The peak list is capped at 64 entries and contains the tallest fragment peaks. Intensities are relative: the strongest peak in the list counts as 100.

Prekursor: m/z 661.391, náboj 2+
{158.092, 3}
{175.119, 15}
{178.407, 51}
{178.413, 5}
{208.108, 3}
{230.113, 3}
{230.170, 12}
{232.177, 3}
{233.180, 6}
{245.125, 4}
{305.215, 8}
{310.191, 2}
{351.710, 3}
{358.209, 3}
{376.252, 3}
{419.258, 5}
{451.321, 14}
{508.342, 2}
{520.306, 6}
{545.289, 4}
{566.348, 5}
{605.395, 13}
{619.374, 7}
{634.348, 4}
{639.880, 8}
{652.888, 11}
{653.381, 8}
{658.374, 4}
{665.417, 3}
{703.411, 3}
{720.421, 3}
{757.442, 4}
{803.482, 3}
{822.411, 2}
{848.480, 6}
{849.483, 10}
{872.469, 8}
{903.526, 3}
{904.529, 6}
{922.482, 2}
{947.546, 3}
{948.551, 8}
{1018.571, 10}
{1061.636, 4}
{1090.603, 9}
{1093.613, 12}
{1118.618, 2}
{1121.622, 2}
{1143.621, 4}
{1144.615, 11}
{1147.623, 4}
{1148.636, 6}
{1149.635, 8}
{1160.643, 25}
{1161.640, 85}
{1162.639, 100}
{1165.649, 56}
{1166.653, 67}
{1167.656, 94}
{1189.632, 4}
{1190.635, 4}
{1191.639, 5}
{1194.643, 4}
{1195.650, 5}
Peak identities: 175.119 y(1), 703.411 y(6), 903.526 y(8), 419.258 b(1), 520.306 b(2), 619.374 b(3), 720.421 b(4), 848.480 b(5), 947.546 b(6), 158.092 y(1)-NH3, 245.125 y(2)-NH3, 358.209 y(3)-NH3, 305.215 whole tag
Proposed peptide: [+304.2071]-NTVTQVLSR
Posterior probability: 0.90
Calculated monoisotopic mass: 1320.7686 Da | Explained intensity: 8% | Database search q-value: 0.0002 | Source protein: CTTNBP2 N-terminal-like protein (CTTNBP2NL, Q9P2B4) | Measured neutral mass: 1320.767 Da | Order not shown by the fragments: L7-S8

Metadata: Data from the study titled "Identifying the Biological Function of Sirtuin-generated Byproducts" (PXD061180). Species: Homo sapiens. Recorded for this sample: strain: HCT116; material: cell lysate; extract: soluble fraction after 48-58 °C heat gradient; multiplexed treatments: water control, O-acetyl-ADP-ribose, ADP-ribose, nicotinamide, NAD, AMP (1 mM each). Digest: trypsin. Instrument: Orbitrap Fusion Lumos; fragmentation: HCD.